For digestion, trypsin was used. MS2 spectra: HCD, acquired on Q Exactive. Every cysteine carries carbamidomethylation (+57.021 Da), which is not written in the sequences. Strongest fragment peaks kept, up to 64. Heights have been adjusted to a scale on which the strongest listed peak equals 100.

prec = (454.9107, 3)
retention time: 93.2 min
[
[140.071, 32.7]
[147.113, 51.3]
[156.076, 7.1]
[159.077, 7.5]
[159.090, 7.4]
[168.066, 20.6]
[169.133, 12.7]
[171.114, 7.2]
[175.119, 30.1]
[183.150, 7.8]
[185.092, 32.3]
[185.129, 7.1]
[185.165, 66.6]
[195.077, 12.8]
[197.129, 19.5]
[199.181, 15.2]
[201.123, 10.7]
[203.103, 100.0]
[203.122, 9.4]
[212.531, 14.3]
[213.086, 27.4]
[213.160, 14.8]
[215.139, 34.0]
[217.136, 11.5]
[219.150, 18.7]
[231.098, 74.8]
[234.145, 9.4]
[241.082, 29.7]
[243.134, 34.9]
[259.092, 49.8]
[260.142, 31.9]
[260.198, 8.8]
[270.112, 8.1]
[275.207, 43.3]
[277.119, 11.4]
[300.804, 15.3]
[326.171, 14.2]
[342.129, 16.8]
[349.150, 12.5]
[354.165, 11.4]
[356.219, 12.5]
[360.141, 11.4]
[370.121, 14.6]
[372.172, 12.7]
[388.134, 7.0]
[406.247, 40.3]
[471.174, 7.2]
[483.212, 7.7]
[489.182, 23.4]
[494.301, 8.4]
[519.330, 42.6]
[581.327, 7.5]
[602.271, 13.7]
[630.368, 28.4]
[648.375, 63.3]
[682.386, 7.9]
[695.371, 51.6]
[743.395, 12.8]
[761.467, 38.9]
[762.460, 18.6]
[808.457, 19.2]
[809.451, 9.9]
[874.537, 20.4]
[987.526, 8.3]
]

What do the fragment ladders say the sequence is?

The precursor at m/z 454.9107 with charge 3+ has a neutral mass of 1361.710 Da.

Take water plus a proton (19.018) as the start and read the y series from the C-terminus:
y1 147.113: +128.095 = K
y2 275.207: +128.094 = K
y3 406.247: +131.040 = M
y4 519.330: +113.083 = L/I
y5 648.375: +129.045 = E
y6 761.467: +113.092 = L/I
y7 874.537: +113.070 = L/I
Last y ion to whole peptide (MH+): 488.18 = a gap, left open

With a proton (1.007) as the starting point, the b ladder from the N-terminus reads:
b2 231.098: +230.091 = a gap that fits E + T, or M + V (order open)
b3 360.141: +129.043 = E
b4 489.182: +129.041 = E
b5 602.271: +113.089 = L/I

Partial sequence: <230.091>EELLELMKK. I and L are not distinguished.

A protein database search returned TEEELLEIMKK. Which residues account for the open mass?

230.091 = TE (calculated 230.090)
Calculated mass 1361.711 Da; observed 1361.710 Da.

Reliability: 0.99
Ions assigned: y1+ = 147.113; a2+ = 203.103; b2-H2O+ = 213.086; EL-CO internal = 215.139; b2+ = 231.098; EE-H2O internal = 241.082; EL internal = 243.134; EE internal = 259.092; MK internal = 260.142; y2+ = 275.207; b3-H2O+ = 342.129; ELL internal = 356.219; b3+ = 360.141; EEE-H2O internal = 370.121; EEE internal = 388.134; y3+ = 406.247; b4-H2O+ = 471.174; b4+ = 489.182; y4+ = 519.330; b5+ = 602.271; y5-H2O+ = 630.368; y5+ = 648.375; y6+ = 761.467; y7+ = 874.537